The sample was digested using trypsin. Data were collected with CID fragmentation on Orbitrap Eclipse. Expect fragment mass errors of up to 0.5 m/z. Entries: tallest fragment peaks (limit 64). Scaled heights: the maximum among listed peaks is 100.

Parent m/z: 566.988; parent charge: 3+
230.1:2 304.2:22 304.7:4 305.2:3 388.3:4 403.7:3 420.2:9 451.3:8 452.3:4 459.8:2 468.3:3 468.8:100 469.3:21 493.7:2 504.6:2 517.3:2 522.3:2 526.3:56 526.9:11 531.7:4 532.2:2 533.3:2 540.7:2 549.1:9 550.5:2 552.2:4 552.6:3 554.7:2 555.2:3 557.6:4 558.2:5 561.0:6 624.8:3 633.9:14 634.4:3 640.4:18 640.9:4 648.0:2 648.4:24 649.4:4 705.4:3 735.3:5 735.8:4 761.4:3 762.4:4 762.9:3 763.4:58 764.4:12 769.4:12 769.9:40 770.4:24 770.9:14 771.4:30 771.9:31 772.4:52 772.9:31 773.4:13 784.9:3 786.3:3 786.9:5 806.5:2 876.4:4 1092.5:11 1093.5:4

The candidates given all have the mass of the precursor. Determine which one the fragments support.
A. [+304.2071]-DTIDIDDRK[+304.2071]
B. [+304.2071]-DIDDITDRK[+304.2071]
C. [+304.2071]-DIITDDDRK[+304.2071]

B; [+304.2071]-DIDDITDRK[+304.2071].

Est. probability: 99%
Matched peaks:
mz,ion
304.2,y2²⁺
420.2,b1
451.3,y1
468.8,y5²⁺
526.3,y6²⁺
624.8,b8²⁺
640.4,y8²⁺
648.4,b3
649.4,b3 iso1
705.4,y3-NH3
763.4,b4
764.4,b4 iso1
876.4,b5
1092.5,b7
1093.5,b7 iso1